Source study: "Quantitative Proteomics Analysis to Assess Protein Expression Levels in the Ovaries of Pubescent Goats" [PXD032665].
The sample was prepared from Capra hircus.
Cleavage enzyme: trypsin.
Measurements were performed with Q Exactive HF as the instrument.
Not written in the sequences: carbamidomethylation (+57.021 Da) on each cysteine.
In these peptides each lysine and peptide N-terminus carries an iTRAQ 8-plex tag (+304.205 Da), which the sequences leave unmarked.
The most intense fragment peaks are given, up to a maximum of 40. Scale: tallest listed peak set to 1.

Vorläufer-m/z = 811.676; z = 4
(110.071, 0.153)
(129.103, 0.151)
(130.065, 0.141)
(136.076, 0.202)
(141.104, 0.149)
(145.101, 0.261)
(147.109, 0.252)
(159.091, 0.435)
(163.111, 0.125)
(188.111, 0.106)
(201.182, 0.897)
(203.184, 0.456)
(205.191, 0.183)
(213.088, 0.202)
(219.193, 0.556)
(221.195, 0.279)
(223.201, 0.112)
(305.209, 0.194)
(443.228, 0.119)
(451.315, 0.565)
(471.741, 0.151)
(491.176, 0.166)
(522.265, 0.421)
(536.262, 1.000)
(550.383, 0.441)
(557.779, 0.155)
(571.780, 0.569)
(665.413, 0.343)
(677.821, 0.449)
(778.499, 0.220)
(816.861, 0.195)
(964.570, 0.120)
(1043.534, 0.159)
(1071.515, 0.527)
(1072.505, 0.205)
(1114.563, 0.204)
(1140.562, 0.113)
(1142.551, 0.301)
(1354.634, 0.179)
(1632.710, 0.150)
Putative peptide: RYTCGEAPDYDKSQWLDVK [0.99]
Mods: only the fixed ones
Chemical formula: C123[13C]21H223N36[15N]3O43S
Monoisotopic mass: 3242.6798 Da
Share of listed intensity explained: 59%
Cleavages seen: 11 of 18
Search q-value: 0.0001
Observed mass: 3242.675 Da
Residues the ladder does not order: R1-C4, P8-D9, Y10-D11, K12-Q14
Interpreted peaks:
(110.071, 0.153) ?
(129.103, 0.151) ?
(130.065, 0.141) ?
(136.076, 0.202) Imm-Y
(141.104, 0.149) ?
(145.101, 0.261) ?
(147.109, 0.252) ?
(159.091, 0.435) Imm-W
(163.111, 0.125) ?
(188.111, 0.106) ?
(201.182, 0.897) ?
(203.184, 0.456) ?
(205.191, 0.183) ?
(213.088, 0.202) internal PD
(219.193, 0.556) ?
(221.195, 0.279) ?
(223.201, 0.112) ?
(305.209, 0.194) whole tag
(443.228, 0.119) b4^2+
(451.315, 0.565) y1
(471.741, 0.151) b5^2+
(491.176, 0.166) internal PDYD
(522.265, 0.421) ?
(536.262, 1.000) b6^2+
(550.383, 0.441) y2
(557.779, 0.155) ?
(571.780, 0.569) b7^2+
(665.413, 0.343) y3
(677.821, 0.449) b9^2+
(778.499, 0.220) y4
(816.861, 0.195) b11^2+
(964.570, 0.120) y5
(1043.534, 0.159) ?
(1071.515, 0.527) b6
(1072.505, 0.205) ?
(1114.563, 0.204) a7
(1140.562, 0.113) b14^2+
(1142.551, 0.301) b7
(1354.634, 0.179) b9
(1632.710, 0.150) b11